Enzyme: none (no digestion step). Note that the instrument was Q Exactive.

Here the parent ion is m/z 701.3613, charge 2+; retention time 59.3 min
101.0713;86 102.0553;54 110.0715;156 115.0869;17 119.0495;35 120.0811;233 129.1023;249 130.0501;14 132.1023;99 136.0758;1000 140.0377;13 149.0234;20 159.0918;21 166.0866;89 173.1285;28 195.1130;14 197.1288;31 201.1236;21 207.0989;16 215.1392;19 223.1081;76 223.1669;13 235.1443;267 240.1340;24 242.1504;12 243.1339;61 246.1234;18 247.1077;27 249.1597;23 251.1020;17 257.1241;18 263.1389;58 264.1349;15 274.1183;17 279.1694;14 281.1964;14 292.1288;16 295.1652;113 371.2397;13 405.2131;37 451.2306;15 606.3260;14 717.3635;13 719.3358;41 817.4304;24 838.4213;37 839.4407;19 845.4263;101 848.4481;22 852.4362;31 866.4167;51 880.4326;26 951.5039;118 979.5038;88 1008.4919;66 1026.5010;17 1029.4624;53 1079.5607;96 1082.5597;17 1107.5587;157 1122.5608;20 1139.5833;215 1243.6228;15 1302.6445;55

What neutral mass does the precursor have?
1400.708 Da, found by subtracting 1.00728 from the m/z and multiplying the difference by 2.

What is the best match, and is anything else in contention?
1) VYGNERFIQYL (0.99)

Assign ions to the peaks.
132.1023 -> y1, 295.1652 -> y2, 1082.5597 -> y8, 1139.5833 -> y9, 1302.6445 -> y10, 263.1389 -> b2, 866.4167 -> b7, 979.5038 -> b8, 1107.5587 -> b9, 405.2131 -> y3-H2O, 951.5039 -> y7-NH3, 1122.5608 -> y9-NH3, 235.1443 -> a2, 838.4213 -> a7, 1079.5607 -> a9, 242.1504 -> internal IQ, 264.1349 -> internal QY-CO, 292.1288 -> internal QY, 101.0713 -> imm(Q), 102.0553 -> imm(E), 120.0811 -> imm(F), 136.0758 -> imm(Y)

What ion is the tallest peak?
m/z 136.0758, ion imm(Y), the immonium ion of tyrosine.

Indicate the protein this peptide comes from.
Phosphatidylinositol-binding clathrin assembly protein (PICALM, Q13492), residues 87 to 97.